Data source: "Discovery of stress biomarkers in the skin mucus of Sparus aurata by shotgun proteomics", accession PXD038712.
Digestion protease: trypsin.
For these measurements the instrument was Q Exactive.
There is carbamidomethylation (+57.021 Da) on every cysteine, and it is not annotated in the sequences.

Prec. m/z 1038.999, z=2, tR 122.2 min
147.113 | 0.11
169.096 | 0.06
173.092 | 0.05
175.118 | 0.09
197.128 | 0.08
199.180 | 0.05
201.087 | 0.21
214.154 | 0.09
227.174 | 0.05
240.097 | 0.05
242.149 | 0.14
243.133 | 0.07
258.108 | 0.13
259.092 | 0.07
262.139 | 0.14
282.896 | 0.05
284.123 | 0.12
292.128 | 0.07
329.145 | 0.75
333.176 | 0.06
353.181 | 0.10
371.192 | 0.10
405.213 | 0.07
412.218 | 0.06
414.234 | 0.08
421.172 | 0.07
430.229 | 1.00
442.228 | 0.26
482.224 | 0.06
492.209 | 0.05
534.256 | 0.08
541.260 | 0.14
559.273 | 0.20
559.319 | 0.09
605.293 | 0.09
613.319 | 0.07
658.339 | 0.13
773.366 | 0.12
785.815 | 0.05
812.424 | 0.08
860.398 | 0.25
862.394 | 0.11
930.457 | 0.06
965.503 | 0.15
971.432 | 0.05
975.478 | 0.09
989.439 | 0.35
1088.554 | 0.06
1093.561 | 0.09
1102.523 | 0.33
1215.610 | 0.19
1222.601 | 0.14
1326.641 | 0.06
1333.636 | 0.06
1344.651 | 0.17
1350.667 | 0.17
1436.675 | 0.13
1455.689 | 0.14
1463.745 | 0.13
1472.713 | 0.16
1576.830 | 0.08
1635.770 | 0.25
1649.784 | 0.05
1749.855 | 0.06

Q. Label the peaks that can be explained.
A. y1 = 147.113; internal PA = 169.096; a2 = 173.092; internal LL-CO = 199.180; b2 = 201.087; internal QI-CO = 214.154; internal LL = 227.174; internal EQ-H2O = 240.097; internal QI = 242.149; internal EL = 243.133; internal EQ = 258.108; y2 = 262.139; internal DPA = 284.123; internal YQ = 292.128; b3 = 329.145; y3 = 333.176; internal EQI-H2O = 353.181; internal EQI = 371.192; internal QIY = 405.213; y4-H2O = 412.218; a4 = 414.234; internal YQE = 421.172; y4 = 430.229; b4 = 442.228; internal EQIY = 534.256; b5 = 605.293; y6 = 658.339; y7 = 773.366; y8 = 860.398; b7 = 862.394; y9-H2O = 971.432; b8 = 975.478; y9 = 989.439; b9 = 1088.554; y10 = 1102.523; y11 = 1215.610; y12-H2O = 1326.641; y12 = 1344.651; y13-NH3 = 1455.689; y13 = 1472.713; y14 = 1635.770

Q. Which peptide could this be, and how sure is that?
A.
1. AEQIYQELLESDLDPADK (confidence 99%)

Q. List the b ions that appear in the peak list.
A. b2, b3, b4, b5, b7, b8 and b9.

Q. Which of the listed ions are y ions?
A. y1, y2, y3, y4, y6, y7, y8, y9, y10, y11, y12, y13 and y14.

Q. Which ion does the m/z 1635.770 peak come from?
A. Peak m/z 1635.770 -> y14: the last 14 residues (YQELLESDLDPADK), charge 1+.